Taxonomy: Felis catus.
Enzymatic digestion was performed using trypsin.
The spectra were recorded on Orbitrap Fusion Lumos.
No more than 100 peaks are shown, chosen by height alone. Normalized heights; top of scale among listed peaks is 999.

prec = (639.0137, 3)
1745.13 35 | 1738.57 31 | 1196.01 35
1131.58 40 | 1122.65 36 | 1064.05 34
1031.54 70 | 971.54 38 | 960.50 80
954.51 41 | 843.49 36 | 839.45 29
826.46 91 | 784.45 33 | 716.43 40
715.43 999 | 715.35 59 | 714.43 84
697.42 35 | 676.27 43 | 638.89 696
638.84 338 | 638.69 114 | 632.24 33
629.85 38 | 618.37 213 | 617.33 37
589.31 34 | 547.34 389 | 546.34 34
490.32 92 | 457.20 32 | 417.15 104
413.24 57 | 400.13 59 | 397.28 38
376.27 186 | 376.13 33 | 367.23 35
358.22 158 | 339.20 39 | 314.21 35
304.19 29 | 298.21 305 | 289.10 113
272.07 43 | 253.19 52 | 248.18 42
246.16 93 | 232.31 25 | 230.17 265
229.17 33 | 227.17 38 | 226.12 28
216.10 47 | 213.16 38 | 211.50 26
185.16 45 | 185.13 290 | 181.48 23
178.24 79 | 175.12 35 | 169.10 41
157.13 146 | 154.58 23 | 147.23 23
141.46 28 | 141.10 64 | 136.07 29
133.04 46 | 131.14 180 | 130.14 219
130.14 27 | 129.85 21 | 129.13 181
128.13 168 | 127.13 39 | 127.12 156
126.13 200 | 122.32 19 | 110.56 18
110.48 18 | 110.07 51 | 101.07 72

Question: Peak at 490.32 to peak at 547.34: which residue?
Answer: They sit 57.02 apart, and that matches glycine (G) (residue mass 57.02).

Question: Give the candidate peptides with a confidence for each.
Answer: ALLVTASQC(+57.02)QQPAGNK(+229.16)
Est. probability: 99%
Alternative assignments: nothing close

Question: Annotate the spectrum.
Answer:
101.07: Q immonium
126.13: tag reporter
127.12: tag reporter
127.13: tag reporter
128.13: tag reporter
129.13: tag reporter
130.14: tag reporter
130.14: tag reporter
131.14: tag reporter
133.04: C(cam) immonium
141.10: int(PA-CO)
157.13: a_2
169.10: int(PA)
185.13: b_2
185.16: int(LV-CO)
213.16: int(LV)
216.10: int(SQ)
226.12: int(QP)
227.17: int(LL)
230.17: intact tag
289.10: int(QC(+57.02))
298.21: b_3
314.21: int(LVT)
358.22: y_5²⁺
376.13: int(SQC(+57.02))
376.27: y_1
397.28: b_4
417.15: int(QC(+57.02)Q)
490.32: y_2
547.34: y_3
618.37: y_4
715.43: y_5
716.43: y_5 M+1
784.45: b_8
826.46: y_6-NH3
843.49: y_6
954.51: y_7-NH3
971.54: y_7
1131.58: y_8

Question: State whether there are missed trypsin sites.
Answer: No, none.

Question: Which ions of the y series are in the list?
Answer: y1, y2, y3, y4, y5, y6, y7 and y8.